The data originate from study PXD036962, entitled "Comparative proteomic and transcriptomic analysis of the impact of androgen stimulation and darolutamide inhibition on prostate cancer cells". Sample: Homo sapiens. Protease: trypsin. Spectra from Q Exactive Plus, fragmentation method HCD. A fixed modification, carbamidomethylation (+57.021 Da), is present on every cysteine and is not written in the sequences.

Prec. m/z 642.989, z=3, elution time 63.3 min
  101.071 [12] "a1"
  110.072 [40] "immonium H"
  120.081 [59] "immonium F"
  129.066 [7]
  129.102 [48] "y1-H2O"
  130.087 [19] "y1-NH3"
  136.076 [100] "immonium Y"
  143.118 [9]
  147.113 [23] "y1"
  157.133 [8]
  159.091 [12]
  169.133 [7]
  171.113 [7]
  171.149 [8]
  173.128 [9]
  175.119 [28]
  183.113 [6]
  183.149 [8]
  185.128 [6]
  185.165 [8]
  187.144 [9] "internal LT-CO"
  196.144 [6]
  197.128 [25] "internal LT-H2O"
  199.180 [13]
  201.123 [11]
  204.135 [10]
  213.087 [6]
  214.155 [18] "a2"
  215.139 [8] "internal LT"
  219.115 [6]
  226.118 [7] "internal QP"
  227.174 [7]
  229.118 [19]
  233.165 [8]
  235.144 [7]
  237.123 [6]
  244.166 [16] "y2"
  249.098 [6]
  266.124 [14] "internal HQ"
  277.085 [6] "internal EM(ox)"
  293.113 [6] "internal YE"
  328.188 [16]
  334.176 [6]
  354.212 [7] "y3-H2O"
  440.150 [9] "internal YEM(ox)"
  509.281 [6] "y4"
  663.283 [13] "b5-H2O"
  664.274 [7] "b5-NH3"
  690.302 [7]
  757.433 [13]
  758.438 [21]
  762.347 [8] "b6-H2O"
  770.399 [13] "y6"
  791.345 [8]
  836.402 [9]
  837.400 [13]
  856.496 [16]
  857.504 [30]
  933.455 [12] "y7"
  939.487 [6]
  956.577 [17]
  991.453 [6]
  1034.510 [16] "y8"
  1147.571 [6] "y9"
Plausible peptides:
1. QLYEM(ox)VLTYNFHQPK: 0.99
Modifications: oxidation on M5 | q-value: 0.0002 | Residues whose order the peaks leave open: Q1-V6, N10-F11, H12-Q13